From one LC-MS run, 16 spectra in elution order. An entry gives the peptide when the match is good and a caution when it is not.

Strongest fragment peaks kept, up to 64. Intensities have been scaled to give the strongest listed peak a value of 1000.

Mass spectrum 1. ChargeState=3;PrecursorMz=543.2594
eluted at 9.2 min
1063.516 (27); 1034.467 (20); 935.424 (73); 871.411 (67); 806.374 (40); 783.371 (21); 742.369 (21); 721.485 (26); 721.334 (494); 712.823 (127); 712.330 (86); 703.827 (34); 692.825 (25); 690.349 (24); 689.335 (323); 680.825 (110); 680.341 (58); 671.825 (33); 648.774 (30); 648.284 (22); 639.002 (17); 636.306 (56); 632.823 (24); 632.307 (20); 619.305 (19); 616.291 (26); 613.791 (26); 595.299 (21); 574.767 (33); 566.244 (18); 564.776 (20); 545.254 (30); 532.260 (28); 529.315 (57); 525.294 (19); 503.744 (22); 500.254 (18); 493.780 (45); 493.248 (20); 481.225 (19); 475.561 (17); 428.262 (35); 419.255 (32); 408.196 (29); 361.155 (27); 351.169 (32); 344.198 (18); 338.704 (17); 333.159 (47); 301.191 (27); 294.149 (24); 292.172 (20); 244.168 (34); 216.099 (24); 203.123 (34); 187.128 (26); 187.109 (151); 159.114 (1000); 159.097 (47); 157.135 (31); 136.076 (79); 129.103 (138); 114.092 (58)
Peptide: SVGGTYKEFNHNM(ox)K (0.99)
Fragment ions: 129.103 [y1-H2O]; 136.076 [imm(Y)]; 159.114 [a2]; 187.109 [b2]; 216.099 [internal GGT]; 294.149 [y2]; 344.198 [y3-CH4SO]; 408.196 [y3]; 481.225 [y12+++]; 532.260 [y8++]; 545.254 [y4]; 595.299 [y5-CH4SO]; 613.791 [y9++]; 689.335 [y12-CH4SO++]; 692.825 [y11++]; 712.330 [y12-H2O++]; 712.823 [y12-NH3++]; 721.334 [y12++]; 742.369 [y6-CH4SO]; 806.374 [y6]; 871.411 [y7-CH4SO]; 935.424 [y7]; 1063.516 [y8]

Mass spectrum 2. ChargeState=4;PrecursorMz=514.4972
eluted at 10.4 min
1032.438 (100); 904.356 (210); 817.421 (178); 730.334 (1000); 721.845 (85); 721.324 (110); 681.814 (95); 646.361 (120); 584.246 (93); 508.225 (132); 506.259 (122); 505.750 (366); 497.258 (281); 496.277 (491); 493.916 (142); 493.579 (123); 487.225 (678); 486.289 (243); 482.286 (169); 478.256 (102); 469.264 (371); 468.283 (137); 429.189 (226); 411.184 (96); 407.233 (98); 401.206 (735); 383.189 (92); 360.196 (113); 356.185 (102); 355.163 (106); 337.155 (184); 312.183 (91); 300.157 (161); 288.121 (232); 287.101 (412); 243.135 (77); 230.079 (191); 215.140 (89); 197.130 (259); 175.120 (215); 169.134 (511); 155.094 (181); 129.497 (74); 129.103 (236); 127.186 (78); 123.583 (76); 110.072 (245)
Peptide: DNGIPVPSDKKGSDHSMDR (0.90)
Fragment ions: 110.072 [imm(H)]; 175.120 [y1]; 230.079 [b2]; 287.101 [b3]; 487.225 [y13+++]; 508.225 [y4]; 681.814 [y12++]; 721.324 [y13-H2O++]; 730.334 [y13++]; 904.356 [y8]; 1032.438 [y9]

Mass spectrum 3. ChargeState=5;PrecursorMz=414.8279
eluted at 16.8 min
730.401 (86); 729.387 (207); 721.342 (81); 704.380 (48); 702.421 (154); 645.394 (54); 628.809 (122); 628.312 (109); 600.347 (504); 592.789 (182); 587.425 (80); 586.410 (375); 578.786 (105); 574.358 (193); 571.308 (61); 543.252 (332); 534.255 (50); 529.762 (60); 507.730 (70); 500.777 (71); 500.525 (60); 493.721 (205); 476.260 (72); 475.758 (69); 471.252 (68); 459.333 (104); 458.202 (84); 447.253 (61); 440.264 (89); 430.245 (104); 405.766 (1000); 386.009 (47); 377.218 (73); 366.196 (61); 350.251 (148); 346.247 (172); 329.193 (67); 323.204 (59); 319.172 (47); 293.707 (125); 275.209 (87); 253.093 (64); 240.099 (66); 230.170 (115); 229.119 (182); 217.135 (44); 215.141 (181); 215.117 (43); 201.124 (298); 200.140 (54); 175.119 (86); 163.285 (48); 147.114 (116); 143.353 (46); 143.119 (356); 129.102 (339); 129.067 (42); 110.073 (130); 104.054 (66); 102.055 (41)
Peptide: AVDHEIEGPHAVIGADLAKK (0.90)
Fragment ions: 102.055 [imm(E)]; 110.073 [imm(H)]; 129.102 [y1-H2O]; 143.119 [a2]; 147.114 [y1]; 230.170 [y4++]; 275.209 [y2]; 323.204 [y6++]; 346.247 [y3]; 459.333 [y4]; 534.255 [b10-H2O++]; 574.358 [y5]; 628.312 [b12++]; 628.809 [b12++ 13C]; 645.394 [y6]; 702.421 [y7]

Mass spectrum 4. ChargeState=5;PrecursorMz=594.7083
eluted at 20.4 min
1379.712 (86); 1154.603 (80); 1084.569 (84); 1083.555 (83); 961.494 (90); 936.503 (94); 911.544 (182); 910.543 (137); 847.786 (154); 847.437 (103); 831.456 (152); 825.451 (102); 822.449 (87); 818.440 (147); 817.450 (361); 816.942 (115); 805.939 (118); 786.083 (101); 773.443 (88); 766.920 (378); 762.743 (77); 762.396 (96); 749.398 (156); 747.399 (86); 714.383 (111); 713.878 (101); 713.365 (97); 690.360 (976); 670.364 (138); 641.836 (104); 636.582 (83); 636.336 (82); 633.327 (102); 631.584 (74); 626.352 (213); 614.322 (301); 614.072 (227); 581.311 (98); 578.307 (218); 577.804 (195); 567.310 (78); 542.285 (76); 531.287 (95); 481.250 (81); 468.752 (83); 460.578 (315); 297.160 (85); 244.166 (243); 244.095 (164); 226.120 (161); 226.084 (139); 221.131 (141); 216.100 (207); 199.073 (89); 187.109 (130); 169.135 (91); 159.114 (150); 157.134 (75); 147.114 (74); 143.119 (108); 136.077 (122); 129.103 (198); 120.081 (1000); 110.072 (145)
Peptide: NESVSPAGSHKPNTAIPQAFYNKAEGVR (0.90)
Fragment ions: 110.072 [imm(H)]; 120.081 [imm(F)]; 136.077 [imm(Y)]; 159.114 [internal SV-CO]; 187.109 [internal SV]; 216.100 [a2]; 226.084 [b2-H2O]; 226.120 [internal PQ]; 244.095 [b2]; 460.578 [y12+++]; 468.752 [y8++]; 531.287 [y5]; 542.285 [y9++]; 577.804 [y10++]; 578.307 [internal PAGSHK]; 633.327 [y11-NH3++]; 641.836 [y11++]; 690.360 [y12++]; 714.383 [y19+++]; 762.396 [y21+++]; 773.443 [y7]; 786.083 [y22+++]; 818.440 [y23+++]; 847.437 [y24+++]; 936.503 [y8]; 1083.555 [y9]; 1154.603 [y10]; 1379.712 [y12]

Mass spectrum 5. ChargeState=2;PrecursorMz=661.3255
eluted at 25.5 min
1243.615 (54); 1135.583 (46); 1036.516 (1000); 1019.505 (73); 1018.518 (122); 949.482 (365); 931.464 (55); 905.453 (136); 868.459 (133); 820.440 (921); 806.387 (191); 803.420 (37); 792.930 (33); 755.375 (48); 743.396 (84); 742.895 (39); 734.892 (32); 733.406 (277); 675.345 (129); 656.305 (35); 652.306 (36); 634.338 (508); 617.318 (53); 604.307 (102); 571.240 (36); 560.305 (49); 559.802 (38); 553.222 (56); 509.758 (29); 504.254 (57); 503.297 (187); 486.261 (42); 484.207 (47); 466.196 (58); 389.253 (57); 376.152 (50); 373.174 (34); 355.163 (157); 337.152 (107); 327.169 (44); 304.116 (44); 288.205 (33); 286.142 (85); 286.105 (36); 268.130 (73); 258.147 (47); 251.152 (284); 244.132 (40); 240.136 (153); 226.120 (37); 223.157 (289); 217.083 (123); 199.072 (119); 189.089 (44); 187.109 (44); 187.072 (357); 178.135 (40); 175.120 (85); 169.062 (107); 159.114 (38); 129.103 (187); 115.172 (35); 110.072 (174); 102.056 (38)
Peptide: EGVSESVMNTLR (0.90)
Fragment ions: 102.056 [a1]; 159.114 [internal VS-CO]; 169.062 [b2-H2O]; 175.120 [y1]; 187.072 [b2]; 187.109 [internal VS]; 189.089 [internal SE-CO]; 199.072 [internal SE-H2O]; 217.083 [internal SE]; 226.120 [internal GVS-H2O]; 244.132 [internal GVS]; 258.147 [a3]; 268.130 [b3-H2O]; 286.105 [internal SES-H2O]; 286.142 [b3]; 288.205 [y2]; 304.116 [internal SES]; 355.163 [b4-H2O]; 373.174 [b4]; 389.253 [y3]; 484.207 [b5-H2O]; 503.297 [y4]; 509.758 [y9-H2O++]; 571.240 [b6-H2O]; 634.338 [y5]; 733.406 [y6]; 803.420 [y7-NH3]; 820.440 [y7]; 931.464 [y8-H2O]; 949.482 [y8]; 1036.516 [y9]; 1135.583 [y10]
Another precursor seems to contribute: HLPTGREDVIPYDKLVMATGSSPR (4+), giving 251.152 [b2]; 604.307 [y6]; 675.345 [y7]; 806.387 [y8]; 905.453 [y9]

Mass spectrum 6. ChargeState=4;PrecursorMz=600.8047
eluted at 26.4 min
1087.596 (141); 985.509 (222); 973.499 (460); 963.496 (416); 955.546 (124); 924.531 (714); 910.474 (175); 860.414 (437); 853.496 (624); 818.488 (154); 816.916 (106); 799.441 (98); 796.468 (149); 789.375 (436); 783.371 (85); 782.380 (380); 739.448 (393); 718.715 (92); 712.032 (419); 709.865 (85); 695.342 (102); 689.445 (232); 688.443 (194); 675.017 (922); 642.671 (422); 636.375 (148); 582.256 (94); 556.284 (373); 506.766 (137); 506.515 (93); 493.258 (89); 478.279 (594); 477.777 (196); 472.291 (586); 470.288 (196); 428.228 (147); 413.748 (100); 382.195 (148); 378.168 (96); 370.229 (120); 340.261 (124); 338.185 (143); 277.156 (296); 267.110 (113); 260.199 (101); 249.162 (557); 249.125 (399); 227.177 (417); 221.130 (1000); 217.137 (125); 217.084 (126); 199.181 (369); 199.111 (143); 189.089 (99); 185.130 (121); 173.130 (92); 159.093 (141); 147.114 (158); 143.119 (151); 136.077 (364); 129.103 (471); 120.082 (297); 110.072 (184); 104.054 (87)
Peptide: TFEPPAAGRDTAYIKSLDEYR (0.90)
Fragment ions: 120.082 [imm(F)]; 136.077 [imm(Y)]; 221.130 [a2]; 249.125 [b2]; 338.185 [y2]; 378.168 [b3]; 506.515 [y18++++]; 506.766 [y18++++ 13C]; 582.256 [y4]; 642.671 [y17+++]; 675.017 [y18+++]; 695.342 [y5]; 782.380 [y6]; 910.474 [y7]; 963.496 [y17++]
Another precursor seems to contribute: LLLAGDEEALR (2+), giving 227.177 [b2]; 340.261 [b3]; 789.375 [y7]; 860.414 [y8]; 973.499 [y9]

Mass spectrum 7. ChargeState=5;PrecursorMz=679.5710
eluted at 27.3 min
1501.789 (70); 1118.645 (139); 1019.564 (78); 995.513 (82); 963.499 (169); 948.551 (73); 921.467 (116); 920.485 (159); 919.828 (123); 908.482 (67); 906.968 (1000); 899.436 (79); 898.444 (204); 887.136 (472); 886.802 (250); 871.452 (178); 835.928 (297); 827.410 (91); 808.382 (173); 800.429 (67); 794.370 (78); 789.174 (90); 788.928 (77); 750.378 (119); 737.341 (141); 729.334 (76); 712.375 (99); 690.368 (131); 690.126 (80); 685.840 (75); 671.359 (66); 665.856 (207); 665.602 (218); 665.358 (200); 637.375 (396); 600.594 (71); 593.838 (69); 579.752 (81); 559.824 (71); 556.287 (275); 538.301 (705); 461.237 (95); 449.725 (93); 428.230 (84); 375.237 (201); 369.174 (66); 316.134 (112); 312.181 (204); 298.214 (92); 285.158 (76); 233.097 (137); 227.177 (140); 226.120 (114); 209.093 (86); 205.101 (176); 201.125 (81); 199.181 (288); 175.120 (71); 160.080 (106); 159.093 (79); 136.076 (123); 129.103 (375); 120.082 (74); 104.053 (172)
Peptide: NKGQWDYHEIVKPGVLKHVGLSGDVVYTVR (0.90)
Fragment ions: 136.076 [imm(Y)]; 159.093 [imm(W)]; 175.120 [y1]; 226.120 [b2-NH3]; 375.237 [y3]; 428.230 [b4]; 538.301 [y4]; 579.752 [b9++]; 637.375 [y5]; 685.840 [b11++]; 729.334 [b6]; 800.429 [b21+++]; 886.802 [b24+++]; 887.136 [b24+++ 13C]; 908.482 [y8]; 919.828 [b25+++]; 948.551 [y18++]; 995.513 [y9]; 1118.645 [y21++]; 1501.789 [b27-NH3++]
Another precursor seems to contribute: LLAAPRPGGEGVLAFYDHR (3+), giving 227.177 [b2]; 298.214 [b3]; 312.181 [y2]; 737.341 [y5]; 808.382 [y6]; 921.467 [y7]; 1019.564 [b11]

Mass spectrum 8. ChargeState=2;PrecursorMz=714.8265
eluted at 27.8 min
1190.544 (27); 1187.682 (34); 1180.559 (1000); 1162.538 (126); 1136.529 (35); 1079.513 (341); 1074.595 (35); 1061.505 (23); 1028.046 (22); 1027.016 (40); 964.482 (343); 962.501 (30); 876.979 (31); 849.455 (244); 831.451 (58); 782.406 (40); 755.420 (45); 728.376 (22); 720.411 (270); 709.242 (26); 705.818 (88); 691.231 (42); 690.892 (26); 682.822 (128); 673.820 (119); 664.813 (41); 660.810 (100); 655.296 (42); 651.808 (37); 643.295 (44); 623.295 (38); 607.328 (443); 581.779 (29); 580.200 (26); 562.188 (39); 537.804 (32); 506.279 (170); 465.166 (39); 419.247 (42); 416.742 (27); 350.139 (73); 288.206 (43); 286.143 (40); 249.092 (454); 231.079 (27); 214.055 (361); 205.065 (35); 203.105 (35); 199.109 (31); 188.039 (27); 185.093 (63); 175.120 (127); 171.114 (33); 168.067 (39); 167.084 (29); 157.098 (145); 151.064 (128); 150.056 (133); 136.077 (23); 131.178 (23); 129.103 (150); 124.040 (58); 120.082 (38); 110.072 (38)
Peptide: TM(ox)TDDEITSMLR (0.99)
Fragment ions: 175.120 [y1]; 185.093 [b2-CH4SO]; 231.079 [b2-H2O]; 249.092 [b2]; 286.143 [b3-CH4SO]; 288.206 [y2]; 350.139 [b3]; 419.247 [y3]; 465.166 [b4]; 506.279 [y4]; 562.188 [b5-H2O]; 580.200 [b5]; 581.779 [y10-H2O++]; 607.328 [y5]; 655.296 [y11-H2O++]; 682.822 [p-CH4SO++]; 691.231 [b6-H2O]; 705.818 [p-H2O++]; 709.242 [b6]; 720.411 [y6]; 831.451 [y7-H2O]; 849.455 [y7]; 964.482 [y8]; 1061.505 [y9-H2O]; 1079.513 [y9]; 1162.538 [y10-H2O]; 1180.559 [y10]

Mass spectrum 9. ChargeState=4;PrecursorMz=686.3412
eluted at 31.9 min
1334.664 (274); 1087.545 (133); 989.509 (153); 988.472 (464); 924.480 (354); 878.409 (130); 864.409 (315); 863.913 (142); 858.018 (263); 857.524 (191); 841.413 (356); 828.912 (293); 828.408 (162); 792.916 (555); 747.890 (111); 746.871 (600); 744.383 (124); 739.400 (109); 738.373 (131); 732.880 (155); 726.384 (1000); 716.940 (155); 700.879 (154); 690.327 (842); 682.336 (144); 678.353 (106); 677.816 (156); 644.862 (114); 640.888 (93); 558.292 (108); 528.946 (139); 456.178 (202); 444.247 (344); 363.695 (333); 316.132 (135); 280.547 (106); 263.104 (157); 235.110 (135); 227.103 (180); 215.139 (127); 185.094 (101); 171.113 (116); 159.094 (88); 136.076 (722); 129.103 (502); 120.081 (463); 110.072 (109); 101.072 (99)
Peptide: KFKIEYDPENDLYVFDPANPAEK (0.90)
Fragment ions: 120.081 [imm(F)]; 129.103 [y1-H2O]; 136.076 [imm(Y)]; 227.103 [internal PE]; 235.110 [internal FD-CO]; 263.104 [internal FD]; 363.695 [y7++]; 444.247 [y4]; 558.292 [y5]; 682.336 [y12++]; 690.327 [b11++]; 726.384 [y7]; 746.871 [b12++]; 828.408 [b13++]; 828.912 [b13++ 13C]; 841.413 [y8]; 924.480 [b7]; 988.472 [y9]; 1087.545 [y10]

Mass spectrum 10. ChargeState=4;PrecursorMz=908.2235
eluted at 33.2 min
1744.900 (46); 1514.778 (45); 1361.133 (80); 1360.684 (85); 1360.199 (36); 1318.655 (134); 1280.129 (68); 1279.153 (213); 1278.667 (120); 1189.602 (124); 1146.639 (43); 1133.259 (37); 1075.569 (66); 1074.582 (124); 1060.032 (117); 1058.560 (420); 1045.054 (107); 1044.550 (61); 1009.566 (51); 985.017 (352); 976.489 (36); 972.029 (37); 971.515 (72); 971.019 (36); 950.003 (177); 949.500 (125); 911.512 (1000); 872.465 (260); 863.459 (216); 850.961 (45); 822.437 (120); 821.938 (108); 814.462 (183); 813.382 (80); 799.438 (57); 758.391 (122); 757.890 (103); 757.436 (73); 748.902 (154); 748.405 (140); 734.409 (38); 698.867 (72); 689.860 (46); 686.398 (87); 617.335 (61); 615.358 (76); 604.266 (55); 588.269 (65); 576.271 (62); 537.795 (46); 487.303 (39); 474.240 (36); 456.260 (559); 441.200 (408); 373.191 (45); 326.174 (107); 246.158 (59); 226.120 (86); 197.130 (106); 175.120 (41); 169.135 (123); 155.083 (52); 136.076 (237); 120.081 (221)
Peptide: VAETERIPIHSYVFTPGAFPVEDYPGAAQQIAR (0.99)
Fragment ions: 120.081 [imm(F)]; 136.076 [imm(Y)]; 155.083 [internal PG]; 169.135 [internal PV-CO]; 175.120 [y1]; 197.130 [internal PV]; 226.120 [internal PGA]; 246.158 [y2]; 326.174 [internal PVE]; 373.191 [internal PGAF]; 441.200 [internal PVED]; 456.260 [y9++]; 487.303 [y4]; 537.795 [y10++]; 604.266 [internal PVEDY]; 615.358 [y5]; 617.335 [b11++]; 686.398 [y6]; 689.860 [b12-H2O++]; 698.867 [b12++]; 748.405 [b13++]; 748.902 [b13++ 13C]; 757.436 [y7]; 757.890 [y14++]; 758.391 [y14++ 13C]; 799.438 [b7]; 814.462 [y8]; 821.938 [b14++]; 822.437 [b14++ 13C]; 863.459 [b15-H2O++]; 872.465 [b15++]; 911.512 [y9]; 949.500 [b17++]; 950.003 [b17++ 13C]; 976.489 [b18-NH3++]; 985.017 [b18++]; 1009.566 [b9]; 1058.560 [b19++]; 1074.582 [y10]; 1146.639 [b10]; 1189.602 [y11]; 1278.667 [b23++]; 1318.655 [y12]; 1360.199 [b24++]; 1514.778 [y14]

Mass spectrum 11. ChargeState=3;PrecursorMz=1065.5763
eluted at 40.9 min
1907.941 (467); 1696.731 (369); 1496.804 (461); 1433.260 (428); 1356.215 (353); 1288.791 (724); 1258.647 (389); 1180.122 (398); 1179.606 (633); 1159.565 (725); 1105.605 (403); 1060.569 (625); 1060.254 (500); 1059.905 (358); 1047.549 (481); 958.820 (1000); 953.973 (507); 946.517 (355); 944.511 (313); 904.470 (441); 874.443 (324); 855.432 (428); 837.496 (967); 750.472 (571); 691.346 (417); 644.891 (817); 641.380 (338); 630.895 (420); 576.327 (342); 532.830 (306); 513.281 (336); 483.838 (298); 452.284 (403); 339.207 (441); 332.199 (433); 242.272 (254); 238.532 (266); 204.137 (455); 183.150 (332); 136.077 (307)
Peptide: DRLGAKPVPLQLPIGSEDNFTGVVDMIQGK (0.90)
Fragment ions: 204.137 [y2]; 332.199 [y3]; 339.207 [internal PLQ]; 513.281 [b5]; 576.327 [y5]; 641.380 [b6]; 644.891 [b12++]; 691.346 [y6]; 837.496 [b8]; 946.517 [y9]; 953.973 [y18++]; 1047.549 [y10]; 1059.905 [p-NH3+++]; 1179.606 [y22++]; 1288.791 [b12]

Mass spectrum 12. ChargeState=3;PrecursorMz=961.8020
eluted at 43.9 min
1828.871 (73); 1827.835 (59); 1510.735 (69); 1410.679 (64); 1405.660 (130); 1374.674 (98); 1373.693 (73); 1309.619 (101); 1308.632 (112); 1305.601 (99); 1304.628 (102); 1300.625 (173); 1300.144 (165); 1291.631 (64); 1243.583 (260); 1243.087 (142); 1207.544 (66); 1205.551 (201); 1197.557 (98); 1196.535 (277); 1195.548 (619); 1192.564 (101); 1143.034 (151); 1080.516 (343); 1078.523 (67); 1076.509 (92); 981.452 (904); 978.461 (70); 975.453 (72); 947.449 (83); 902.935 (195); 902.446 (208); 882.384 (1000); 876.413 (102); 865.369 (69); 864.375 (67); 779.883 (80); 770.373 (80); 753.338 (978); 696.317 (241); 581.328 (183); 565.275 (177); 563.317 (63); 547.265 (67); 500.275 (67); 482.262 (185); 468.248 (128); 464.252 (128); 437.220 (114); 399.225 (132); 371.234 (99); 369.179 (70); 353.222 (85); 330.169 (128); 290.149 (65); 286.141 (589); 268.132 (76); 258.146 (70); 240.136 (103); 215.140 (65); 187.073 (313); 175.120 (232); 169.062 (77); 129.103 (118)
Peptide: EGVITVEEAKGMETTLDVVEGMQFDR (0.99)
Fragment ions: 169.062 [b2-H2O]; 175.120 [y1]; 187.073 [b2]; 215.140 [internal IT]; 258.146 [a3]; 268.132 [b3-H2O]; 286.141 [b3]; 290.149 [y2]; 330.169 [internal TVE]; 371.234 [a4]; 399.225 [b4]; 437.220 [y3]; 482.262 [b5-H2O]; 500.275 [b5]; 547.265 [y4-H2O]; 565.275 [y4]; 581.328 [b6-H2O]; 696.317 [y5]; 753.338 [y6]; 779.883 [b15-NH3++]; 864.375 [y7-H2O]; 882.384 [y7]; 902.446 [b17++]; 978.461 [y17++]; 981.452 [y8]; 1078.523 [y19++]; 1080.516 [y9]; 1143.034 [y20++]; 1192.564 [y21++]; 1195.548 [y10]; 1243.087 [y22++]; 1243.583 [y22++ 13C]; 1308.632 [y11]; 1510.735 [y13]; 1827.835 [y16]

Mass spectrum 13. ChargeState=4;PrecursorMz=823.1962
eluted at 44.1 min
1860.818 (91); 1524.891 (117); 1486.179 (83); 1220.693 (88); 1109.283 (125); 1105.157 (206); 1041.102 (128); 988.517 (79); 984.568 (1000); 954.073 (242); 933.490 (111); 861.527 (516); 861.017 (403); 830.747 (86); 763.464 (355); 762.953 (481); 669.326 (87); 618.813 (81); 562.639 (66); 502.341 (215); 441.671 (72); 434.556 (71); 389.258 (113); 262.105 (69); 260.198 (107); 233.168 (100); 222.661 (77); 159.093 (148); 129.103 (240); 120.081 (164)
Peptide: SSVEKM(ox)TLADGTFWPVPVVLAVTKEEAAGIK (0.60)
Fragment ions: 120.081 [imm(F)]; 129.103 [y1-H2O]; 159.093 [imm(W)]; 260.198 [y2]; 762.953 [y15++]; 861.017 [y17++]; 1524.891 [y15]

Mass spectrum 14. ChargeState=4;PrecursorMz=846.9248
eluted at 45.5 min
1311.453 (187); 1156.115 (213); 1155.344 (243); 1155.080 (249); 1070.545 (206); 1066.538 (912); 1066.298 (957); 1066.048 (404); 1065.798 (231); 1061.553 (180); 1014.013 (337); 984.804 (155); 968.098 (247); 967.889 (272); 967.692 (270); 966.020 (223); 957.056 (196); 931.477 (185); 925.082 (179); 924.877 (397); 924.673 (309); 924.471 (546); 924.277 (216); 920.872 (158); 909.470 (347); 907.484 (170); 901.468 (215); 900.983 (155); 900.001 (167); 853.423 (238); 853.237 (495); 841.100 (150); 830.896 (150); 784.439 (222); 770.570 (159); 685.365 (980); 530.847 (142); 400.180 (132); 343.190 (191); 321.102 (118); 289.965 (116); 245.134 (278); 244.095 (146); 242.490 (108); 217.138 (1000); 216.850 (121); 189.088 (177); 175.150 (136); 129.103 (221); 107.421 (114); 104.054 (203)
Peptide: QANYVREKLDDAVAMIIYDNMM(ox)VPGINER (0.55)
Fragment ions: 104.054 [imm(M)]; 343.190 [y6++]; 685.365 [y6]; 784.439 [y7]; 909.470 [b16++]; 931.477 [y8]; 966.020 [b17++]

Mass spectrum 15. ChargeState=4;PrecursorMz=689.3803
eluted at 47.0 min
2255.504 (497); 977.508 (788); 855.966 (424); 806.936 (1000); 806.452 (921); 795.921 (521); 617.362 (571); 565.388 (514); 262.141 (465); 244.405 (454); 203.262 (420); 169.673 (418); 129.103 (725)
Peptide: IVQALHGIVHLDWEVDQALELLKD (0.60)
Fragment ions: 262.141 [y2]; 617.362 [y5]; 806.452 [b14++]; 855.966 [b15++]; 977.508 [b17++]

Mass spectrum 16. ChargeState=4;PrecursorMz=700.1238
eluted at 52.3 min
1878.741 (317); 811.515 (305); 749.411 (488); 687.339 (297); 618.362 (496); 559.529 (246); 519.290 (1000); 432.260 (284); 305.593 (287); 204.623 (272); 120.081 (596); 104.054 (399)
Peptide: DENTKVIVSEFNKVINAFMVSGVTR (0.60)
Fragment ions: 104.054 [imm(M)]; 120.081 [imm(F)]; 432.260 [y4]; 519.290 [y5]; 618.362 [y6]; 687.339 [b6]; 749.411 [y7]

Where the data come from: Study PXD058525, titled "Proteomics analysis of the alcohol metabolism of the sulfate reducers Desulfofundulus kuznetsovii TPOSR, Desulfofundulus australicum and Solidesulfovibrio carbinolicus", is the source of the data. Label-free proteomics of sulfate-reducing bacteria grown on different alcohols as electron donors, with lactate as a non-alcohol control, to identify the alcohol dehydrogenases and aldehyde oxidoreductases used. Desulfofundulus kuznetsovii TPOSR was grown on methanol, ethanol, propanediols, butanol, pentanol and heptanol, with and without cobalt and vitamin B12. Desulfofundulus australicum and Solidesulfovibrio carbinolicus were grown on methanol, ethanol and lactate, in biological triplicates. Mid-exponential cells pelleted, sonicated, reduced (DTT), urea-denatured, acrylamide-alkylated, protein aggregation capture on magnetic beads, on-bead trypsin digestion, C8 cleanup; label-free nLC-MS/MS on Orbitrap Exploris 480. Sample conditions: material: cells; genotype: wild type; treatment: electron donor: ethanol; dose: 20 mM; medium: sulfate basal medium with cobalt and vitamin B12; time: mid-exponential phase. Digested with trypsin. Acquisition: HCD on Orbitrap Exploris 480.